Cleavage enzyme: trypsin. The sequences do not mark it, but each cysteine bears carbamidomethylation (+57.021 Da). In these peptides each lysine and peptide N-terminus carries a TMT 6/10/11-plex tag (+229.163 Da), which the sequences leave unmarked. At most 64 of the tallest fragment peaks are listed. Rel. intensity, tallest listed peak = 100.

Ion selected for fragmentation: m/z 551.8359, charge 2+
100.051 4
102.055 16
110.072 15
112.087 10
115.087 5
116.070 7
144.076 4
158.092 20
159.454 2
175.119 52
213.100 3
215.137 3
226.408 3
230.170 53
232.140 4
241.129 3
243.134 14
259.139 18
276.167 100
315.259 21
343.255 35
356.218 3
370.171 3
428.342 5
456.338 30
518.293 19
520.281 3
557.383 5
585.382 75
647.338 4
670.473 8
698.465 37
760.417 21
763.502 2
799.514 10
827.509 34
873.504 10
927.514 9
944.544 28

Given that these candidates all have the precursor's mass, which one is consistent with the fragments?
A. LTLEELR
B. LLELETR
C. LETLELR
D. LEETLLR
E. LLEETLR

Option B. In terms of matched b and y ions, the counts are 4 for A, 10 for B, 3 for C, 3 for D and 7 for E.

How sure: secure
Fragment ions: y1 +R 175.119, y2 +T 276.167, y4 +LE 518.293, y5 +E 647.338, y6 +L 760.417, b1 +L 343.255, b2 +L 456.338, b3 +E 585.382, b4 +L 698.465, b5 +E 827.509, y1-NH3 158.092, y2-NH3 259.139, a1 315.259, a2 428.342, a3 557.383, a4 670.473, a5 799.514, int(LE-CO) 215.137, int(LE) 243.134, int(LEL) 356.218, Imm-E 102.055, Imm-R-NH3 112.087, cleaved tag 230.170